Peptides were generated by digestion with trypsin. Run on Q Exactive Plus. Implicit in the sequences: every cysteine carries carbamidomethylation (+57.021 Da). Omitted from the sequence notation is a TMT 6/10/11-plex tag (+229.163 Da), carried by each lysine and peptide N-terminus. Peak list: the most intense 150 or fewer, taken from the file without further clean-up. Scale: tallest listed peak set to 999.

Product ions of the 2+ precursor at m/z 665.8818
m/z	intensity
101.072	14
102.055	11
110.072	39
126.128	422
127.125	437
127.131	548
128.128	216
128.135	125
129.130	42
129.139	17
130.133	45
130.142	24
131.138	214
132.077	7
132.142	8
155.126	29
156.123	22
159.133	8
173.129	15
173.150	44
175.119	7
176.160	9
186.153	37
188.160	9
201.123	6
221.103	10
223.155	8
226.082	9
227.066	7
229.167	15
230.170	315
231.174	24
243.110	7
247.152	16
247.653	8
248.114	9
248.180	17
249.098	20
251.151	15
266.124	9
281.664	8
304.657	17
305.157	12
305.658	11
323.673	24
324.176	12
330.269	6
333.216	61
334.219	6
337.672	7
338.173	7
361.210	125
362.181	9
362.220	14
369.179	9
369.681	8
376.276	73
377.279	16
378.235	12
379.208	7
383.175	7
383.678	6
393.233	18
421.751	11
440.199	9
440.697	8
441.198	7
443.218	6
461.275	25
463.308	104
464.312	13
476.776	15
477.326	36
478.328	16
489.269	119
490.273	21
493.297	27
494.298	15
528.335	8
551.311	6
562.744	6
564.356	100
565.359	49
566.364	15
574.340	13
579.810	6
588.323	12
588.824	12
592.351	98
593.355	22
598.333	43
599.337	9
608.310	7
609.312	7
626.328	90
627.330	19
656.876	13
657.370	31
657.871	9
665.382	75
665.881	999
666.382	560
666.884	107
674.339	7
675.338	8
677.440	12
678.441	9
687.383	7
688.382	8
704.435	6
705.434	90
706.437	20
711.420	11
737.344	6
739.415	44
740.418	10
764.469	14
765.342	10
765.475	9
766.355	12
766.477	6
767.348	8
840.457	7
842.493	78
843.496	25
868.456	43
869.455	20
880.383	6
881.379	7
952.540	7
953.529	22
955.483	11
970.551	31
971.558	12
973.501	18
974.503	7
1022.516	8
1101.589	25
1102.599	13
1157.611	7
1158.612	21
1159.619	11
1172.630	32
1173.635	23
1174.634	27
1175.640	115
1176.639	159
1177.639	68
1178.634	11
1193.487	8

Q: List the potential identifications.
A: MQHLESK
Estimated probability: 99%

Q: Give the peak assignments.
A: 665.881 -> precursor++; 666.382 -> precursor++ isotope; 127.131 -> reporter ion; 127.125 -> reporter ion; 126.128 -> reporter ion; 230.170 -> cleaved tag; 128.128 -> reporter ion; 131.138 -> reporter ion; 361.210 -> b1+; 128.135 -> reporter ion; 489.269 -> b2+; 666.884 -> precursor++ 2nd isotope; 463.308 -> y2+; 592.351 -> y3+; 626.328 -> b3+; 705.434 -> y4+; 842.493 -> y5+; 376.276 -> y1+; 333.216 -> a1+; 130.133 -> reporter ion; 739.415 -> b4+; 868.456 -> b5+; 598.333 -> a3+; 129.130 -> reporter ion; 110.072 -> immonium H; 657.370 -> precursor-NH3++; 970.551 -> y6+; 461.275 -> a2+; 843.496 -> y5+ isotope; 231.174 -> cleaved tag isotope; 130.142 -> reporter ion; 953.529 -> y6-NH3+; 593.355 -> y3+ isotope; 490.273 -> b2+ isotope; 706.437 -> y4+ isotope; 869.455 -> b5+ isotope; 627.330 -> b3+ isotope; 129.139 -> reporter ion; 377.279 -> y1+ isotope; 251.151 -> int(HL); 476.776 -> y6-H2O++; 101.072 -> immonium Q; 574.340 -> y3-H2O+; 656.876 -> precursor-H2O++; 464.312 -> y2+ isotope; 971.558 -> y6+ isotope; 711.420 -> a4+; 955.483 -> b6+; 102.055 -> immonium E; 421.751 -> y5++; 740.418 -> b4+ isotope; 266.124 -> int(QH); 657.871 -> precursor-NH3++ isotope; 599.337 -> a3+ isotope; 223.155 -> int(HL-CO); 132.142 -> reporter ion isotope; 840.457 -> a5+; 379.208 -> int(QHL); 952.540 -> y6-H2O+; 334.219 -> a1+ isotope